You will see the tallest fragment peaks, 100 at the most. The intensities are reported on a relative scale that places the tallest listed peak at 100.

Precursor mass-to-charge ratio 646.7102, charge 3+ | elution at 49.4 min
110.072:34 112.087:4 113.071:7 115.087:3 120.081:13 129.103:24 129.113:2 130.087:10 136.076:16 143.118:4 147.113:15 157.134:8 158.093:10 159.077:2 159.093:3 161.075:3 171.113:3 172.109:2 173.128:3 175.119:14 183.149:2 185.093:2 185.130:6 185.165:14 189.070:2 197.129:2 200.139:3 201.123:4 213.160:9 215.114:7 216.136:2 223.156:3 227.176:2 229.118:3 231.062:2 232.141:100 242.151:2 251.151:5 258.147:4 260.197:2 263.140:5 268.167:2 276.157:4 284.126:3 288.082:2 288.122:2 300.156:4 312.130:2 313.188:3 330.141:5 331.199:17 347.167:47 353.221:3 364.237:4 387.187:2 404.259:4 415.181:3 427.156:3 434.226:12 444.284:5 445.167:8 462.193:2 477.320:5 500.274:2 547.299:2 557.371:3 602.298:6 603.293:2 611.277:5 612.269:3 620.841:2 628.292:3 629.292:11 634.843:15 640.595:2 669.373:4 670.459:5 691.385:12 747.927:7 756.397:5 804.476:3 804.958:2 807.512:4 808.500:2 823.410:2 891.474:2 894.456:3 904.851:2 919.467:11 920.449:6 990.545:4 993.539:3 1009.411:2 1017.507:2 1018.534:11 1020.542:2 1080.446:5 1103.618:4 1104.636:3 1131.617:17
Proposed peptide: VALRNDSYVLHLILPSK
Confidence: 0.99
Modifications: none; Molecular formula: C89H148N24O24; Calculated monoisotopic mass: 1937.1098 Da; Backbone bonds with an ion: 11 of 16; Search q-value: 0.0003; Residues the ladder does not order: V1-A2, L3-D6, P15-S16
Annotated peaks:
mz,ion
110.072,imm. H
129.103,y_1-H2O
331.199,y_3
1131.617,b_10
136.076,imm. Y
634.843,b_11^2+
147.113,y_1
691.385,b_12^2+
1018.534,b_9
919.467,b_8
130.087,y_1-NH3
747.927,b_13^2+
756.397,b_7
477.320,int LHLI
444.284,y_4
1103.618,a_10
404.259,y_7^2+
807.512,y_7
990.545,a_9
364.237,int LHL
669.373,b_6
112.087,imm. R-NH3
143.118,a_2
171.113,b_2
804.476,b_14^2+
557.371,y_5
313.188,y_3-H2O
891.474,a_8
129.113,imm. R
216.136,y_2-H2O

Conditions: Digestion protease: trypsin. MS/MS fragmentation: HCD.